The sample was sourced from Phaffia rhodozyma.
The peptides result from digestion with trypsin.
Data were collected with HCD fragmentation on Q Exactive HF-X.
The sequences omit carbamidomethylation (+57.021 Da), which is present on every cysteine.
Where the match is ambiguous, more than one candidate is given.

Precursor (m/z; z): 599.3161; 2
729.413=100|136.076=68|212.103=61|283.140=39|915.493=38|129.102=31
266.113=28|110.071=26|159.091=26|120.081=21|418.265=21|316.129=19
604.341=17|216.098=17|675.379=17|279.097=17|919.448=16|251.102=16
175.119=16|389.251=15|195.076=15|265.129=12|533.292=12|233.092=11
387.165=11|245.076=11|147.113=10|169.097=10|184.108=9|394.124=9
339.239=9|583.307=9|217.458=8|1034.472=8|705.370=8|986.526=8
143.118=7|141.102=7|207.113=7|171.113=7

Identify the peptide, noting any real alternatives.
NPAWPVDTGLK 99%

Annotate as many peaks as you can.
y7 (729.41) | b2 (212.10) | b3 (283.14) | y8 (915.49) | y1-18 (129.10) | b3-17 (266.11) | imm(W) (159.09) | y4 (418.27) | b2-17 (195.08) | b3-18 (265.13) | y5 (533.29) | y1 (147.11) | int. PA (169.10) | a2 (184.11) | int. PVDTGL (583.31) | y9 (986.53) | int. GL-28 (143.12) | int. PA-28 (141.10) | int. GL (171.11)

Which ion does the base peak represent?
Ion: y7. m/z: 729.413. Corresponds to the last 7 residues (PVDTGLK), charge 1+.

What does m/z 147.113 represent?
m/z 147.113 = y1; the last residue (K), charge 1+.

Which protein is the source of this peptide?
Uncharacterized protein (A0A0F7SK87), residues 387 to 397.

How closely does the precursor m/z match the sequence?
We calculate m/z 599.3168, so the error is -1.1 ppm.